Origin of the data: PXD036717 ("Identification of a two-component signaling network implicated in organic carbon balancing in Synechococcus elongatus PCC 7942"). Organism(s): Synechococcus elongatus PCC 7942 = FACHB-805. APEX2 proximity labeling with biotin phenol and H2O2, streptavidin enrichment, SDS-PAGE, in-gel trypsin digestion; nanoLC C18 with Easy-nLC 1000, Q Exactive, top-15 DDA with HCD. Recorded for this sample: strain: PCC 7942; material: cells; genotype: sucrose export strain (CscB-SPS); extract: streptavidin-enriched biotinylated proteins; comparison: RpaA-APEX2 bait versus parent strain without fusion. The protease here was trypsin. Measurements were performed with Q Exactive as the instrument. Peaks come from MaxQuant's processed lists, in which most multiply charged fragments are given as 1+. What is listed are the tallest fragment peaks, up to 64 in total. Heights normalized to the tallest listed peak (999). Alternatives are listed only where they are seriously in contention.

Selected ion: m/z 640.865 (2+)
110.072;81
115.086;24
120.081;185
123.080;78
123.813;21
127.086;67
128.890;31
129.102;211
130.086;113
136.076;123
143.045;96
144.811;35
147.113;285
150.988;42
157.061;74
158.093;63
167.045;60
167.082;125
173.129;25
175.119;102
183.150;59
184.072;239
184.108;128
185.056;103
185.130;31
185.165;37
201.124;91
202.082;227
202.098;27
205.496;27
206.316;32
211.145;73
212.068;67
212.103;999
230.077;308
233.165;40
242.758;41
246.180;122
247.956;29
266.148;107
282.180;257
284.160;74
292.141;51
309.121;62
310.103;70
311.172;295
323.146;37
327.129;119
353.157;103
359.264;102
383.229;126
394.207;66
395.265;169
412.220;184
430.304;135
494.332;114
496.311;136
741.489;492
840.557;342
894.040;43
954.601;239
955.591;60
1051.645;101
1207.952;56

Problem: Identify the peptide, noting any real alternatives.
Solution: NDPNVTPIALVK, confident, 99%

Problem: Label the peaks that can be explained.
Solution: 129.102 (y1-H2O), 130.086 (y1-NH3), 147.113 (y1), 202.082 (a2), 212.068 (b2-H2O), 230.077 (b2), 246.180 (y2), 282.180 (internal-PIA), 309.121 (b3-H2O), 310.103 (b3-NH3), 311.172 (internal-PNV), 327.129 (b3), 359.264 (y3), 383.229 (internal-TPIA), 395.265 (internal-PIAL), 412.220 (internal-PNVT), 430.304 (y4), 494.332 (internal-PIALV), 741.489 (y7), 840.557 (y8), 954.601 (y9), 1051.645 (y10)

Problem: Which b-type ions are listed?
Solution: b2 and b3.

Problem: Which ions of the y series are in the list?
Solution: y1, y2, y3, y4, y7, y8, y9 and y10.

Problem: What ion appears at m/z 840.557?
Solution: The peak at m/z 840.557 is y8: the last 8 residues (VTPIALVK), charge 1+.

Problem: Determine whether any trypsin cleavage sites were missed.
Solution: The peptide contains none.